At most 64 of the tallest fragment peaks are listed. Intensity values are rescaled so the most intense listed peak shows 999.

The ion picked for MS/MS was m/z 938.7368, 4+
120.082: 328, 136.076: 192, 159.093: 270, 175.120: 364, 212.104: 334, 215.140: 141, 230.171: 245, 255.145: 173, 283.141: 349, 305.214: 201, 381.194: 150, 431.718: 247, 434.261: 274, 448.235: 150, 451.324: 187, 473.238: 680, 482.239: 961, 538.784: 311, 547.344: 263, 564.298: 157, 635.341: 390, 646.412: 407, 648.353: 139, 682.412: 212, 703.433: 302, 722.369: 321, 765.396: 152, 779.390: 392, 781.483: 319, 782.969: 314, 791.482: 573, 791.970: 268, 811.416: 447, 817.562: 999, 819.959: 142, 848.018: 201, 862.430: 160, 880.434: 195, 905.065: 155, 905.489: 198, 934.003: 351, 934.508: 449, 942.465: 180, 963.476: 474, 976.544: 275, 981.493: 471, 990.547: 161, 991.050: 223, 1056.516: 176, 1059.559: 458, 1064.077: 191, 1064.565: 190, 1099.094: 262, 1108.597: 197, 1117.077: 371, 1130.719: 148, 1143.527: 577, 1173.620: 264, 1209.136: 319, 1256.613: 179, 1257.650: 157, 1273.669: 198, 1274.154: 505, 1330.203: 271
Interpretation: [+304.2071]-EIVGWSNK[+304.2071]DGDGIFSPGGAISNMYSIMAAR
Assignment confidence: very strong
Modified residues: a TMTpro tag on the N-terminus and a TMTpro tag on K8; Theoretical neutral mass: 3750.8995 Da; Backbone bonds with an ion: 17 of 29; Source protein: Glutamate decarboxylase 1 (Gad1, P48318); Residues: 234-263; Order not shown by the fragments: W5-S6, N7-D11, S15-A19, S25-I26, M27-A29
Explained peaks:
120.082: 328 [immonium F], 136.076: 192 [immonium Y], 159.093: 270 [immonium W], 175.120: 364 [y1], 212.104: 334 [internal PGG], 215.140: 141 [?], 230.171: 245 [?], 255.145: 173 [?], 283.141: 349 [internal PGGA], 305.214: 201 [tag ion], 381.194: 150 [?], 431.718: 247 [?], 434.261: 274 [b1], 448.235: 150 [y4], 451.324: 187 [?], 473.238: 680 [?], 482.239: 961 [?], 538.784: 311 [?], 547.344: 263 [b2], 564.298: 157 [?], 635.341: 390 [?], 646.412: 407 [b3], 648.353: 139 [y6], 682.412: 212 [?], 703.433: 302 [b4], 722.369: 321 [?], 765.396: 152 [?], 779.390: 392 [?], 781.483: 319 [?], 782.969: 314 [?], 791.482: 573 [?], 791.970: 268 [?], 811.416: 447 [y7], 817.562: 999 [?], 819.959: 142 [?], 848.018: 201 [?], 862.430: 160 [?], 880.434: 195 [?], 905.065: 155 [?], 905.489: 198 [b11 2+], 934.003: 351 [b12 2+], 934.508: 449 [b12 2+ iso1], 942.465: 180 [y8], 963.476: 474 [y19-NH3 2+], 976.544: 275 [b6], 981.493: 471 [?], 990.547: 161 [b13 2+], 991.050: 223 [b13 2+ iso1], 1056.516: 176 [y9], 1059.559: 458 [?], 1064.077: 191 [b14 2+], 1064.565: 190 [?], 1099.094: 262 [b15-NH3 2+], 1108.597: 197 [?], 1117.077: 371 [?], 1130.719: 148 [?], 1143.527: 577 [y10], 1173.620: 264 [?], 1209.136: 319 [?], 1256.613: 179 [y11], 1257.650: 157 [?], 1273.669: 198 [?], 1274.154: 505 [?], 1330.203: 271 [?]

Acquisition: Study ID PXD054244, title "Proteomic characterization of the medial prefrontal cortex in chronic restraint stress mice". Species sampled: Mus musculus. Experimental condition: material: medial prefrontal cortex. The protease used was trypsin. Acquisition was done on Orbitrap Fusion Lumos.